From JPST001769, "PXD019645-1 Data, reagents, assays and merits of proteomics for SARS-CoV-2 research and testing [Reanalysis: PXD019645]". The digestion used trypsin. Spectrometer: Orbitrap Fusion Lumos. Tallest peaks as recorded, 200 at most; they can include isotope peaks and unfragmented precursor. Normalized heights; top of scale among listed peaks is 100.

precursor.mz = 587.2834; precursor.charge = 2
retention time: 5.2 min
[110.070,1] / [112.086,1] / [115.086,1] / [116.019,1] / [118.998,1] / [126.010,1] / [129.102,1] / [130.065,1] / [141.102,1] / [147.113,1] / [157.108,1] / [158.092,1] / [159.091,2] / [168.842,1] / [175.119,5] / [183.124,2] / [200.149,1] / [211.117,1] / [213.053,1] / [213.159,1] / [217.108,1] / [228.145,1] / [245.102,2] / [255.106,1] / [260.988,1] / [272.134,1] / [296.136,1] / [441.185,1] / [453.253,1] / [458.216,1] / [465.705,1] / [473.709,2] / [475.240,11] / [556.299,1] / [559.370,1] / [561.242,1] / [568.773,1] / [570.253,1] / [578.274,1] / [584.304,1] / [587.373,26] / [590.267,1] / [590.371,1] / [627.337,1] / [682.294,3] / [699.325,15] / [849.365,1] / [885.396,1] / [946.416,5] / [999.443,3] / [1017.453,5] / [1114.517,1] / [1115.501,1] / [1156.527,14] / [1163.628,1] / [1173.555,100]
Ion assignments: 1173.555: precursor; 699.325: b6; 475.240: y3; 175.119: y1; 1017.453: y8; 946.416: y7; 999.443: b8; 682.294: b6-NH3; 159.091: W immonium; 473.709: y7(2+); 157.108: y1-H2O; 885.396: b7; 228.145: b2; 272.134: y2-NH3; 211.117: b2-NH3; 158.092: y1-NH3; 200.149: a2; 453.253: b4; 458.216: y3-NH3; 112.086: R-NH3 immonium; 578.274: precursor-H2O(2+); 590.267: y4; 849.365: y6
Candidate: RAPQMDWNR
Confidence in the match: 99%
Could also be: none close
Calculated mass: 1172.5509 Da; Precursor mass error: +1.1 ppm; Explained intensity: 72%; Bond coverage: 8 of 8; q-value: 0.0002; Neutral mass: 1172.552 Da; Order taken from the database: none